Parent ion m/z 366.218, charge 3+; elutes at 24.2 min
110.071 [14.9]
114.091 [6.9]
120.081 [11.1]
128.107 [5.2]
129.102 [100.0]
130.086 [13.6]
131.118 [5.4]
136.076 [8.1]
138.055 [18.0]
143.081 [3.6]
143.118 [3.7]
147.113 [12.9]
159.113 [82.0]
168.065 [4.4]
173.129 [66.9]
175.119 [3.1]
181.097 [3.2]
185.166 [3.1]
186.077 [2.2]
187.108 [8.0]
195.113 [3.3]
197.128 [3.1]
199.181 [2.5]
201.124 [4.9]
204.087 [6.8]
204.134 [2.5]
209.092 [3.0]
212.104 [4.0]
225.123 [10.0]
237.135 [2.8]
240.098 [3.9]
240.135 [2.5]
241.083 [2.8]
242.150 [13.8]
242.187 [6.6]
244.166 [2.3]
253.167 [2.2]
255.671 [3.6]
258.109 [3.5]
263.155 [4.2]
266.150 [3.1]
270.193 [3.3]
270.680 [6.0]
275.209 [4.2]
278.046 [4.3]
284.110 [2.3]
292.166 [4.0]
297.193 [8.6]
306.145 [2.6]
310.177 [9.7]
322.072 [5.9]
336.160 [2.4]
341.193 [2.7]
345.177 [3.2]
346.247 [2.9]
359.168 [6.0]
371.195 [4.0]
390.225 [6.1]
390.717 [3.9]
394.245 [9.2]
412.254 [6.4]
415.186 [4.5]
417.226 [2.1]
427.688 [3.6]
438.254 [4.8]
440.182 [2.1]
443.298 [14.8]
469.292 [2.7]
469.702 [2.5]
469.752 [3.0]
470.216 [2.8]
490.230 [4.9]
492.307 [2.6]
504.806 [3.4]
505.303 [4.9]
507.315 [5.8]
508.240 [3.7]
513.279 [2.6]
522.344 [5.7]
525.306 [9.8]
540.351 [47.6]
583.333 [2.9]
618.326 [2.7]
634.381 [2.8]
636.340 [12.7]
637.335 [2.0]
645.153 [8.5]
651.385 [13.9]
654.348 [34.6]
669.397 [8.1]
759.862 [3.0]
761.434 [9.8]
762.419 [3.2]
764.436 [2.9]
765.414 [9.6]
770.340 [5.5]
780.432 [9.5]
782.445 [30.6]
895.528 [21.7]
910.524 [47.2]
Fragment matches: y1-H2O at 129.10; y1-NH3 at 130.09; y1 at 147.11; a2 at 159.11; b2 at 187.11; internal-PPA at 266.15; y5++ at 270.68; y2 at 275.21; internal-PAK at 297.19; y3 at 346.25; internal-LQE at 371.20; y7-H2O++ at 390.23; y7-NH3++ at 390.72; internal-PPAK at 394.25; y4 at 443.30; y9++ at 505.30; y5 at 540.35; b6-H2O at 636.34; y6-H2O at 651.39; b6 at 654.35; y6 at 669.40; y7-NH3 at 780.43
Interpretation: SVLQEPPAKK
Conf.: 0.99
Monoisotopic mass: 1095.6288 Da
Matched intensity: 44%

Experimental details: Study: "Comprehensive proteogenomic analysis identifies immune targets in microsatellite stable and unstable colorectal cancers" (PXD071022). The biological material was derived from Homo sapiens. Sample details: material: primary tumor tissue (colon); clinical group: colorectal adenocarcinoma; extract: HLA class I peptides (W6/32 immunoprecipitation). Take into account that no protease digestion was applied to these peptides. The data come from Orbitrap Ascend.